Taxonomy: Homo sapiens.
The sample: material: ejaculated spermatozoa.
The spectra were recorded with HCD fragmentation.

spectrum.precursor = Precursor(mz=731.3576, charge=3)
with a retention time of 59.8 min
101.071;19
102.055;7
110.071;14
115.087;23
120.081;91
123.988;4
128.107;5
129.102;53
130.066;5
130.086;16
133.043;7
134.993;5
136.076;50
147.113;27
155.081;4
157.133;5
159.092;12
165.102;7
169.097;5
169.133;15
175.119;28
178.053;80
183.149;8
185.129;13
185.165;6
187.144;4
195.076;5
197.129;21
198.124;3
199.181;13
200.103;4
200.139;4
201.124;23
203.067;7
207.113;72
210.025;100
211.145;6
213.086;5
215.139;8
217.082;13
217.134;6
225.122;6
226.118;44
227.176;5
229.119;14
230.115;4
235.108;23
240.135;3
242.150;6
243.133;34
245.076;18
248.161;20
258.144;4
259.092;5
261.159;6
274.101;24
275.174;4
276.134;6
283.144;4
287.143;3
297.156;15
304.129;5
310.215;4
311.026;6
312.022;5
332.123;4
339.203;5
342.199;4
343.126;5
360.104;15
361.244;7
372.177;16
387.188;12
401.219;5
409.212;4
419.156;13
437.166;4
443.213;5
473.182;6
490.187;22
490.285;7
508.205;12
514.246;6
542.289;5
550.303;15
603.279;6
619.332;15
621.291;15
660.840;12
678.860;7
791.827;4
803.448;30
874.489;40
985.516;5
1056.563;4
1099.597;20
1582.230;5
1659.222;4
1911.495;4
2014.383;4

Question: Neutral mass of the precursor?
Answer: Taking the proton mass 1.00728 off the m/z and then multiplying by 3 gives 2191.051 Da.

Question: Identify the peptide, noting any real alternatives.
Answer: SFSDALIDEDPQAALEELTK
Match probability: 99%

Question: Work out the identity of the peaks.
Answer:
y1: 147.113
y2: 248.161
y3: 361.244
y4: 490.285
y5: 619.332
y7: 803.448
y8: 874.489
y10: 1099.597
y10++: 550.303
b2: 235.108
b4: 437.166
b5: 508.205
b6: 621.291
y1-H2O: 129.102
y1-NH3: 130.086
y9-NH3: 985.516
b3-H2O: 304.129
b4-H2O: 419.156
b5-H2O: 490.187
b6-H2O: 603.279
a2: 207.113
int(SDA): 274.101
int(PQA): 297.156
int(DED): 360.104
int(LEE): 372.177
int(SDAL): 387.188
int(ALEE): 443.213
imm Q: 101.071
imm E: 102.055
imm F: 120.081

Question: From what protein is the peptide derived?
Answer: Protein SGT1 homolog (SUGT1, Q9Y2Z0), residues 17 to 36.

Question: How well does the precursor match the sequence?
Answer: Error in ppm: -1.0 (calculated m/z 731.3584).

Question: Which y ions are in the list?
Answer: y1, y2, y3, y4, y5, y7, y8 and y10.

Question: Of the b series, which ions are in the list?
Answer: b2, b4, b5 and b6.